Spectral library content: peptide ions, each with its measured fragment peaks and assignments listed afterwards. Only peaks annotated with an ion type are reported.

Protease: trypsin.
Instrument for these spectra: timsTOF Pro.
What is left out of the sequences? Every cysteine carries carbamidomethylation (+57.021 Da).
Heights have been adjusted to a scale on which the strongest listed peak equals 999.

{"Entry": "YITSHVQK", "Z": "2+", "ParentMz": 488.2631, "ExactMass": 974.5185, "peak_list": [[812.460, 390, "y7+"], [794.449, 79, "y7-H2O+"], [699.374, 999, "y6+"], [682.353, 35, "y6-NH3+"], [602.290, 27, "b5+"], [598.327, 200, "y5+"], [511.297, 175, "y4+"], [479.753, 29, "precursor-NH3++"], [439.228, 303, "ITSH internal"], [378.199, 36, "b3+"], [374.235, 169, "y3+"], [350.189, 25, "y6++"], [326.144, 205, "TSH internal"], [308.132, 70, "TSH-H2O internal"], [249.156, 86, "a2+"]]}
Reliability: strong